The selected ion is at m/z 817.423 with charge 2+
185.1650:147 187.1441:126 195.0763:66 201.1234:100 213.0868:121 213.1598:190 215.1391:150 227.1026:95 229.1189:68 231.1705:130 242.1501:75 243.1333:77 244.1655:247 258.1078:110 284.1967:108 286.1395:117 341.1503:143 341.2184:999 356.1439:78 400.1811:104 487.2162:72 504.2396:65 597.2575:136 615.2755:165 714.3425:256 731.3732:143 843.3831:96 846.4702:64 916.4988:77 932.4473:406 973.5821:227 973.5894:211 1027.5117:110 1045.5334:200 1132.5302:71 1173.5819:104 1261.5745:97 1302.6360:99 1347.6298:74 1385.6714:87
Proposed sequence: VLAQNSGFDLQETLV
Certainty: 99%
Modifications: none
Calculated monoisotopic mass: 1632.8359 Da
Explained intensity: 26%
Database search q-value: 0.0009
Protein match: T-complex protein 1 subunit zeta (Cct6a, P80317)
Position in protein: 450-464
Protein's organism: Mus musculus
Observed mass: 1632.831 Da
Order not fixed by the main ion series: V1-L2, Q4-D9, L14-V15
Assignments:
185.1650 147 a2
187.1441 126 ?
195.0763 66 ?
201.1234 100 ?
213.0868 121 ?
213.1598 190 b2
215.1391 150 ?
227.1026 95 ?
229.1189 68 ?
231.1705 130 y2
242.1501 75 ?
243.1333 77 ?
244.1655 247 ?
258.1078 110 ?
284.1967 108 b3
286.1395 117 ?
341.1503 143 ?
341.2184 999 ?
356.1439 78 ?
400.1811 104 ?
487.2162 72 ?
504.2396 65 ?
597.2575 136 ?
615.2755 165 ?
714.3425 256 ?
731.3732 143 ?
843.3831 96 ?
846.4702 64 ?
916.4988 77 ?
932.4473 406 b9
973.5821 227 ?
973.5894 211 ?
1027.5117 110 b10-H2O
1045.5334 200 b10
1132.5302 71 ?
1173.5819 104 b11
1261.5745 97 ?
1302.6360 99 b12
1347.6298 74 ?
1385.6714 87 b13-H2O

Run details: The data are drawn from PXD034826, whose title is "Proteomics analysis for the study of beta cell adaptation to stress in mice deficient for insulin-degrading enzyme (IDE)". The sample was obtained from Mus musculus. Cleavage enzyme: trypsin. Mass spectrometer used: timsTOF. Fragment peaks have been charge-reduced to 1+ wherever their charge could be determined.